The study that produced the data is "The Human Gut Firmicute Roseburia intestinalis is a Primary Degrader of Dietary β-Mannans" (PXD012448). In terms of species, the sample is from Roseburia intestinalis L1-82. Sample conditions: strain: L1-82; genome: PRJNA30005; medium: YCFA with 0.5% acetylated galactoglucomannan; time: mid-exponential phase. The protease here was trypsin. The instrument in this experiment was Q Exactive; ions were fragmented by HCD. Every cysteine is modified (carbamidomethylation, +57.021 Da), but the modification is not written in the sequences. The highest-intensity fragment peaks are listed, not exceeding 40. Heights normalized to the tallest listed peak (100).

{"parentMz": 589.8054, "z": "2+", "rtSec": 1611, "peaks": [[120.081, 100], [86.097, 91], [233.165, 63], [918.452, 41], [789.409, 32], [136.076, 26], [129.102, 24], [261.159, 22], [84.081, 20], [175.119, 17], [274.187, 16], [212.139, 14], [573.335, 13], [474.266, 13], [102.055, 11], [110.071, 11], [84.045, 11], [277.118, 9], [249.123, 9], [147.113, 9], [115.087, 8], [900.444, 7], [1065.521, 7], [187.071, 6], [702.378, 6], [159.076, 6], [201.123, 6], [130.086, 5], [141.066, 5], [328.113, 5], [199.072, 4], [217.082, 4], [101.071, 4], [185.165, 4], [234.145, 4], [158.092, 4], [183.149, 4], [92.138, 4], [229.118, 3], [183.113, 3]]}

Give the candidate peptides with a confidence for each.
LFESEVAEVR
How sure: 99%
Next best: none in contention

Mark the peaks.
- 84.05: imm. E-H2O
- 86.10: imm. L/I
- 102.06: imm. E
- 120.08: imm. F
- 158.09: y(1)-NH3
- 175.12: y(1)
- 199.07: internal ES-H2O
- 201.12: internal EV-CO
- 217.08: internal ES
- 229.12: internal EV
- 233.17: a(2)
- 249.12: internal FE-CO
- 261.16: b(2)
- 274.19: y(2)
- 277.12: internal FE
- 474.27: y(4)
- 573.34: y(5)
- 702.38: y(6)
- 789.41: y(7)
- 900.44: y(8)-H2O
- 918.45: y(8)
- 1065.52: y(9)

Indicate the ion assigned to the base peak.
m/z 120.081 is assigned as imm. F, that is, the immonium ion of phenylalanine.

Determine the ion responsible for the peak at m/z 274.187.
The identity of the m/z 274.187 peak is y(2): the last 2 residues (VR), charge 1+.

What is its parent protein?
Transcription termination/antitermination protein NusA (nusA, C7GDL0), residues 226 to 235.

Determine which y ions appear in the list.
y1, y2, y4, y5, y6, y7, y8 and y9.